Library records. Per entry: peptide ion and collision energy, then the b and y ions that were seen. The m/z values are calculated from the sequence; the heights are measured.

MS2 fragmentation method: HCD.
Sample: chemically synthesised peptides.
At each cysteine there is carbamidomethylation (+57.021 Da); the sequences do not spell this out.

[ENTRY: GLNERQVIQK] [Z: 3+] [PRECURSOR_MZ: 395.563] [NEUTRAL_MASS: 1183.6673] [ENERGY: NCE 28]
Mass                   RelativeIntensity [%]  label
507.788                100                    y8++
147.113                11                     y1+
171.113                10                     b2+
450.767                10                     y7++
275.171                8                      y2+
388.255                7                      y3+
386.245                4                      y6++
455.759                3                      b8++
487.324                2                      y4+
698.358                2                      b6+
564.330                1                      y9++
615.382                1                      y5+

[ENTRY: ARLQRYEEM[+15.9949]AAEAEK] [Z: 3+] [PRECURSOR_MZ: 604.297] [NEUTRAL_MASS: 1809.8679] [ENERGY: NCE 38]
Mass                   RelativeIntensity [%]  label
147.113                100                    y1+
732.849                65                     b12++
523.773                45                     b8++
347.193                31                     y3+
459.251                31                     b7++
632.809                31                     b10++
597.290                24                     b9++
668.327                24                     b11++
276.155                22                     y2+
768.367                14                     b13++
313.198                12                     b5++
228.146                10                     b2+
469.288                8                      b4+
476.235                8                      y4+
547.272                8                      y5+
618.309                8                      y6+
832.888                6                      b14++
341.230                4                      b3+
792.372                4                      y13++
394.730                2                      b6++

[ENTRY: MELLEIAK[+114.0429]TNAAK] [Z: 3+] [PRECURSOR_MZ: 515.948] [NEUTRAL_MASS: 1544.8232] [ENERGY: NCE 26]
Mass                   RelativeIntensity [%]  label
643.377                100                    y11++
261.090                76                     b2+
707.899                66                     y12++
504.278                62                     y5+
817.453                56                     y7+
409.230                43                     y7++
586.835                42                     y10++
746.416                40                     y6+
616.301                30                     b5+
465.772                28                     y8++
373.711                23                     y6++
374.174                23                     b3+
930.537                23                     y8+
530.293                21                     y9++
1059.579               20                     y9+
729.385                17                     b6+
147.113                16                     y1+
403.230                13                     y4+
487.258                11                     b4+
218.150                10                     y2+
521.784                10                     b8++
800.422                8                      b7+
289.187                6                      y3+
1172.663               3                      y10+

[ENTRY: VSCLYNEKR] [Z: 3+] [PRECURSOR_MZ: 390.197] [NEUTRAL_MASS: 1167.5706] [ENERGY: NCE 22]
Mass                   RelativeIntensity [%]  label
535.258                100                    y8++
491.742                37                     y7++
709.363                12                     y5+
411.727                8                      y6++
822.447                8                      y6+
187.108                7                      b2+
546.299                6                      y4+
303.214                4                      y2+
355.185                3                      y5++
175.119                2                      y1+
432.257                2                      y3+

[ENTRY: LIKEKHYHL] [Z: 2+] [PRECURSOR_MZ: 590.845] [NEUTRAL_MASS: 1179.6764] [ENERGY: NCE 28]
Mass                   RelativeIntensity [%]  label
477.761                100                    y7++
534.303                93                     y8++
954.516                71                     y7+
525.298                69                     b8++
826.421                45                     y6+
269.161                35                     y2+
569.283                20                     y4+
912.530                19                     b7+
227.175                15                     b2+
432.224                15                     y3+
484.313                15                     b4+
697.378                13                     y5+
612.408                12                     b5+

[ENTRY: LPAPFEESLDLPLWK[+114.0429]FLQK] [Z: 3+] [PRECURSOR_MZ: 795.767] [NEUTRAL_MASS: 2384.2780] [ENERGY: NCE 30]
Mass                   RelativeIntensity [%]  label
587.343                100                    y8++
1099.531               52                     b10+
1173.678               39                     y8+
963.541                36                     y6+
777.462                28                     y5+
211.144                27                     b2+
535.324                22                     y4+
1212.615               18                     b11+
147.113                16                     y1+
282.181                14                     b3+
482.274                14                     y6++
643.885                14                     y9++
1076.625               13                     y7+
275.171                11                     y2+
871.420                11                     b8+
1052.559               11                     y16++
655.345                10                     b6+
388.255                9                      y3+
784.388                7                      b7+
984.504                4                      b9+
1088.078               4                      y17++
526.302                3                      b5+
1286.762               3                      y9+
1401.789               3                      y10+
1422.751               3                      b13+
538.816                2                      y7++
930.499                2                      y14++
1136.604               2                      y18++
379.234                1                      b4+
1309.667               1                      b12+

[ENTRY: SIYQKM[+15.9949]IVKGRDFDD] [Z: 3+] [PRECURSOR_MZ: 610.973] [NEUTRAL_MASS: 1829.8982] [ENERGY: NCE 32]
Mass                   RelativeIntensity [%]  label
815.898                100                    y13++
852.385                36                     y7+
724.290                33                     y6+
670.337                31                     y11++
201.123                30                     b2+
734.367                19                     y12++
951.453                17                     y8+
606.290                13                     y10++
1064.537               9                      y9+
134.045                7                      y1+
767.376                7                      b6+
426.696                5                      y7++
620.340                5                      b5+
1211.573               5                      y10+
880.460                4                      b7+
249.072                3                      y2+
476.230                3                      y8++
849.438                3                      b14++
872.440                3                      y14++
1339.667               3                      y11+
364.187                2                      b3+
384.191                2                      b6++
396.140                2                      y3+
532.772                2                      y9++

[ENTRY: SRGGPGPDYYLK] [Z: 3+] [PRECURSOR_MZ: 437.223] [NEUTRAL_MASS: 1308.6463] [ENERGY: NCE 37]
Mass                   RelativeIntensity [%]  label
512.258                100                    b6+
358.183                96                     b4+
147.113                27                     y1+
260.197                27                     y2+
423.260                18                     y3+
701.350                16                     y5+
586.324                15                     y4+
724.337                12                     b8+
244.140                8                      b2+
301.162                6                      b3+
399.705                6                      y6++
798.403                6                      y6+
256.632                5                      b6++
228.122                4                      b5++
855.425                4                      y7+
455.236                3                      b5+
179.595                2                      b4++
887.401                1                      b9+

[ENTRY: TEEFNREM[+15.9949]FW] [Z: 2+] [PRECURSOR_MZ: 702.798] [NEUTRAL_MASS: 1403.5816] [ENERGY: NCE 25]
Mass                   RelativeIntensity [%]  label
231.098                100                    b2+
352.166                80                     y2+
205.097                65                     y1+
1174.499               58                     y8+
1053.431               54                     b8+
527.219                46                     b8++
360.140                40                     b3+
1200.499               39                     b9+
1045.456               38                     y7+
898.388                27                     y6+
600.753                18                     b9++
906.395                15                     b7+
777.353                13                     b6+
784.345                12                     y5+
499.201                10                     y3+
587.753                9                      y8++
507.209                7                      b4+
453.701                6                      b7++
628.244                3                      y4+
652.274                3                      y9++
523.232                2                      y7++
621.251                2                      b5+
1303.541               2                      y9+